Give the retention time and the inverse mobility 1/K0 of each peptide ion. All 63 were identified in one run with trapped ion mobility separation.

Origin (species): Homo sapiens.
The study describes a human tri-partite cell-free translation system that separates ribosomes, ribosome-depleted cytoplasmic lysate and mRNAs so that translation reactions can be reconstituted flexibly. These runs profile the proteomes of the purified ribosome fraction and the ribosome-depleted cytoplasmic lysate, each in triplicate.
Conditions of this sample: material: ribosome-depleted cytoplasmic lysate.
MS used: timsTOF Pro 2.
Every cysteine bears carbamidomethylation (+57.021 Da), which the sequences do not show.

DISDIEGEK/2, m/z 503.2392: 32.1 min, 1/K0 0.806
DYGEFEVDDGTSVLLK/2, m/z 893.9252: 86.2 min, 1/K0 1.103
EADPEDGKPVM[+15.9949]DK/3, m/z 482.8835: 12.0 min, 1/K0 0.797
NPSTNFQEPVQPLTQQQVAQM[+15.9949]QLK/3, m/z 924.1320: 69.1 min, 1/K0 1.070
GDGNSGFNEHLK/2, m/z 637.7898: 19.8 min, 1/K0 0.912
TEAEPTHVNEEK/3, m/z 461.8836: 10.8 min, 1/K0 0.800
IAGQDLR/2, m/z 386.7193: 18.1 min, 1/K0 0.741
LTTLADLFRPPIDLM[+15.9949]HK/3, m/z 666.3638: 96.7 min, 1/K0 0.905
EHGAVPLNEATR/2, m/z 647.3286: 24.0 min, 1/K0 0.896
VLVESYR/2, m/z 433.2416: 31.8 min, 1/K0 0.788
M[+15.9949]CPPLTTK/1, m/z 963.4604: 46.8 min, 1/K0 1.188
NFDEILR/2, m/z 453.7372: 56.7 min, 1/K0 0.795
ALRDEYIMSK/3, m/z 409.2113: 33.7 min, 1/K0 0.709
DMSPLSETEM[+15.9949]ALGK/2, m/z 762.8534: 73.6 min, 1/K0 1.031
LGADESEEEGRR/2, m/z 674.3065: 11.7 min, 1/K0 0.948
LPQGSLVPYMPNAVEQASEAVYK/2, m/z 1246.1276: 98.7 min, 1/K0 1.299
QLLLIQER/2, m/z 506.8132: 61.9 min, 1/K0 0.850
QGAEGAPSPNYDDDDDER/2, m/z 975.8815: 26.3 min, 1/K0 1.084
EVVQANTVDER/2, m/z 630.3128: 24.2 min, 1/K0 0.889
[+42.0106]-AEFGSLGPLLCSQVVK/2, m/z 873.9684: 97.3 min, 1/K0 1.077
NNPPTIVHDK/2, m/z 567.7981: 17.0 min, 1/K0 0.886
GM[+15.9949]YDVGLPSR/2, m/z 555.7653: 46.8 min, 1/K0 0.859
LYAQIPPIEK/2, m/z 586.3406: 64.7 min, 1/K0 0.904
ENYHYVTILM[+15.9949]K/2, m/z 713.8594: 51.2 min, 1/K0 0.988
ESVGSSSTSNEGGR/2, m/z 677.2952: 9.3 min, 1/K0 0.930
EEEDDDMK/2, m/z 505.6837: 9.4 min, 1/K0 0.827
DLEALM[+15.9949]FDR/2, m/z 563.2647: 69.0 min, 1/K0 0.865
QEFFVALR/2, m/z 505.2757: 72.8 min, 1/K0 0.869
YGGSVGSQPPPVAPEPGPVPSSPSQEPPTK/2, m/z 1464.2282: 63.0 min, 1/K0 1.338
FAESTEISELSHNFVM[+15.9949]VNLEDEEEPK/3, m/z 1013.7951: 91.3 min, 1/K0 1.189
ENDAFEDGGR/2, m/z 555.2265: 18.5 min, 1/K0 0.827
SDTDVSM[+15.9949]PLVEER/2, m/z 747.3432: 41.5 min, 1/K0 0.978
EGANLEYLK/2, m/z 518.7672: 45.0 min, 1/K0 0.843
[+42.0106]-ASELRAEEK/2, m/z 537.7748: 30.4 min, 1/K0 0.846
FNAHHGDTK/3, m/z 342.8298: 5.3 min, 1/K0 0.678
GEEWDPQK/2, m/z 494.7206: 24.6 min, 1/K0 0.808
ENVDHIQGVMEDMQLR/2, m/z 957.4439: 68.8 min, 1/K0 1.109
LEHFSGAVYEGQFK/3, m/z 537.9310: 52.4 min, 1/K0 0.797
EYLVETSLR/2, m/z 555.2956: 54.6 min, 1/K0 0.886
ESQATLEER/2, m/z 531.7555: 15.5 min, 1/K0 0.836
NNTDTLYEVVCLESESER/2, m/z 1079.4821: 83.4 min, 1/K0 1.173
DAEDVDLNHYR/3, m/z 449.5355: 35.2 min, 1/K0 0.759
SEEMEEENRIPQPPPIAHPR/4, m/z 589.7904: 51.6 min, 1/K0 0.866
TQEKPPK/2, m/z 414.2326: 8.2 min, 1/K0 0.750
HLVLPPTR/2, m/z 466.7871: 34.7 min, 1/K0 0.824
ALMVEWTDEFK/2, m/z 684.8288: 85.8 min, 1/K0 1.011
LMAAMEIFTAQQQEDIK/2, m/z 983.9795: 89.4 min, 1/K0 1.171
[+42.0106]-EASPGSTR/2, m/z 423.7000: 10.8 min, 1/K0 0.770
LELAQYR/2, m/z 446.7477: 40.9 min, 1/K0 0.790
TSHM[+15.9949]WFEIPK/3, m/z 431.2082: 59.8 min, 1/K0 0.766
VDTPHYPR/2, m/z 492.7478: 20.5 min, 1/K0 0.845
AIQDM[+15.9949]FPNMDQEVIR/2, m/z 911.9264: 74.9 min, 1/K0 1.095
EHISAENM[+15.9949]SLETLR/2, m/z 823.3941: 40.1 min, 1/K0 1.024
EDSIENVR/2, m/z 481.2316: 21.1 min, 1/K0 0.829
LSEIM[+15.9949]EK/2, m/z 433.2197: 17.5 min, 1/K0 0.773
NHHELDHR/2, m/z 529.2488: 2.8 min, 1/K0 0.815
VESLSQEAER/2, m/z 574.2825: 21.5 min, 1/K0 0.875
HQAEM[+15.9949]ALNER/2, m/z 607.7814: 10.8 min, 1/K0 0.892
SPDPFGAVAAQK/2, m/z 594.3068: 51.9 min, 1/K0 0.874
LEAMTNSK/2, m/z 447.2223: 14.8 min, 1/K0 0.783
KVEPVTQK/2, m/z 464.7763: 8.9 min, 1/K0 0.768
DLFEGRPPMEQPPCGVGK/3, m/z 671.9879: 64.1 min, 1/K0 0.823
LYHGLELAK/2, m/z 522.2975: 39.4 min, 1/K0 0.890